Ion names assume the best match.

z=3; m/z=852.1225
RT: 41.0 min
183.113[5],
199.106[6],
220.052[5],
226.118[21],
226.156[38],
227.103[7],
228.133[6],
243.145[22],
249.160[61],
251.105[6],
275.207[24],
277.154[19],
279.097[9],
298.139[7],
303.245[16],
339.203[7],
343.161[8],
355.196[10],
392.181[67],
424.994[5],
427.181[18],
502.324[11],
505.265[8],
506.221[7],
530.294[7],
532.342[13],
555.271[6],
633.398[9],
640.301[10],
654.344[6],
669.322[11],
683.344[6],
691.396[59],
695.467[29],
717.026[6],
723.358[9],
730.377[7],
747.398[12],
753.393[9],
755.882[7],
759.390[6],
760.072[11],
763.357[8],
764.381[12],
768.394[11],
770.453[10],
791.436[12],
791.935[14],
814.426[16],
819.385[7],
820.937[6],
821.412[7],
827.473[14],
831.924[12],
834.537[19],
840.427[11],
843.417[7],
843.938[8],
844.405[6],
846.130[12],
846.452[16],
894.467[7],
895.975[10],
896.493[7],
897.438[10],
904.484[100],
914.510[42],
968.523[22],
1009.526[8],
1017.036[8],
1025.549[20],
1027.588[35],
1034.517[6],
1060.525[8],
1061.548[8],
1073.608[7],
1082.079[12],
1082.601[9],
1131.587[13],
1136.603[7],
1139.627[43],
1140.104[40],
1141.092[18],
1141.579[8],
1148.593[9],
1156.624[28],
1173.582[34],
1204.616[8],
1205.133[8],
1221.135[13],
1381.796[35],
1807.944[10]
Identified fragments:
  275.207 y2+ +KK
  532.342 y5+ +SGI
  633.398 y6+ +T
  770.453 y7+ +H
  827.473 y8+ +G
  914.510 y9+ +S
  1027.588 y10+ +I
  1156.624 y11+ +E
  1381.796 y13+ +PK
  691.396 y13++
  791.436 y15++ +AE
  1807.944 y17+ +PE
  904.484 y17++
  968.523 y18++ +K
  1025.549 y19++ +N
  1082.079 y20++ +L
  1139.627 y21++ +D
  760.072 y21+++
  1221.135 y22++ +Y
  814.426 y22+++
  277.154 b2+ +IY
  392.181 b3+ +D
  505.265 b4+ +L
  747.398 b6+ +NK
  1173.582 b10+
  764.381 b13++ +PKE
  820.937 b14++ +I
  1204.616 b22++
  896.493 y9-H2O+
  895.975 y17-NH3++
  1017.036 y19-NH3++
  730.377 b6-NH3+
  755.882 b13-NH3++
  1131.587 b21-H2O++
  249.160 a2+
  846.130 p-H2O+++
  846.452 p-NH3+++
  199.106 int(PE-CO)
  226.156 int(KP)
  227.103 int(PE)
  228.133 int(LN)
  243.145 int(NK)
  251.105 int(YD-CO)
  279.097 int(YD)
  298.139 int(PEA)
  343.161 int(DLN)
  355.196 int(KPE)
  427.181 int(PEAE)
  506.221 int(YDLN)
  791.935 y15++ 13C
Plausible peptides:
* IYDLNKPEAEPKEISGHTSGIKK, very high
Formula: C113H184N30O37 | Precursor error: +0.7 ppm | Cleavages seen: 17 of 22 | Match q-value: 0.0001 | Organism: Homo sapiens | Order taken from the database: P7-E8, A9-E10, P11-K12, S19-I21

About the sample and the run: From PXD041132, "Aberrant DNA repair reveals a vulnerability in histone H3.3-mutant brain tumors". The sample was sourced from Homo sapiens. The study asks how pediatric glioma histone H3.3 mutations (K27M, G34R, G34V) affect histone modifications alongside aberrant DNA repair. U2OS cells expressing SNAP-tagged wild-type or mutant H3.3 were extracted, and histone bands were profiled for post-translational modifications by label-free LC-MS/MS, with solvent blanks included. Sample conditions: strain: U2OS; material: cells (histone gel bands from total extract). Cleaved with trypsin. Note that the data were acquired on Q Exactive HF with HCD fragmentation.